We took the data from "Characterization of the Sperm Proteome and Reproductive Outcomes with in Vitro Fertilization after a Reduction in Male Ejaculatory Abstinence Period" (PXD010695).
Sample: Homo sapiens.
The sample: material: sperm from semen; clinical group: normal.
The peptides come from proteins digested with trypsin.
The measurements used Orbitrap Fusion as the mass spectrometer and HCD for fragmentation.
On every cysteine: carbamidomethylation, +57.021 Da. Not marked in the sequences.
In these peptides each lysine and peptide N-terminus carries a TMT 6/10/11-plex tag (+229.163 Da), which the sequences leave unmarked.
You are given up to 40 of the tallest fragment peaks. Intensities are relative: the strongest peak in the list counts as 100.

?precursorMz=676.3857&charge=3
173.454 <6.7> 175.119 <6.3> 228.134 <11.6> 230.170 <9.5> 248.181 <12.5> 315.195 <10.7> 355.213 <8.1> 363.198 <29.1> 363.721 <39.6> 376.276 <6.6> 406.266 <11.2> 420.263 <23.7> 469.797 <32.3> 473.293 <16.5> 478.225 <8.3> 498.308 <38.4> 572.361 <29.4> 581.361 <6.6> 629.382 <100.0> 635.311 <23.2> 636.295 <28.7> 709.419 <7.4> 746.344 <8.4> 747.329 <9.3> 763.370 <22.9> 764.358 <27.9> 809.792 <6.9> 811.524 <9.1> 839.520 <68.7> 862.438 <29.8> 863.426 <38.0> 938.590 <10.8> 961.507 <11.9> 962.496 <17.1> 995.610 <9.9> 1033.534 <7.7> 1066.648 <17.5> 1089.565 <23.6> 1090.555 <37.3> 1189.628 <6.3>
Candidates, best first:
  TAAVGPLVGAVVQGTNSTR: 99%
Elemental formula: C84[13C]4H152N25[15N]O28
Monoisotopic mass: 2026.1374 Da
Mass error: -1.0 ppm
Explained intensity: 53%
Bonds covered: 12 of 18
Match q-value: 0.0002
Order not fixed by the main ion series: T1-A3, P6-L7, G14-N16, S17-T18
Identified fragments:
173.454 <6.7> [?] 175.119 <6.3> [y1+] 228.134 <11.6> [VQ internal] 230.170 <9.5> [whole tag] 248.181 <12.5> [?] 315.195 <10.7> [?] 355.213 <8.1> [?] 363.198 <29.1> [y3+] 363.721 <39.6> [?] 376.276 <6.6> [?] 406.266 <11.2> [?] 420.263 <23.7> [?] 469.797 <32.3> [?] 473.293 <16.5> [b3+] 478.225 <8.3> [?] 498.308 <38.4> [?] 572.361 <29.4> [b4+] 581.361 <6.6> [?] 629.382 <100.0> [b5+] 635.311 <23.2> [y6+] 636.295 <28.7> [?] 709.419 <7.4> [?] 746.344 <8.4> [y7-NH3+] 747.329 <9.3> [?] 763.370 <22.9> [y7+] 764.358 <27.9> [?] 809.792 <6.9> [?] 811.524 <9.1> [a7+] 839.520 <68.7> [b7+] 862.438 <29.8> [y8+] 863.426 <38.0> [?] 938.590 <10.8> [b8+] 961.507 <11.9> [y9+] 962.496 <17.1> [?] 995.610 <9.9> [b9+] 1033.534 <7.7> [?] 1066.648 <17.5> [b10+] 1089.565 <23.6> [y11+] 1090.555 <37.3> [?] 1189.628 <6.3> [?]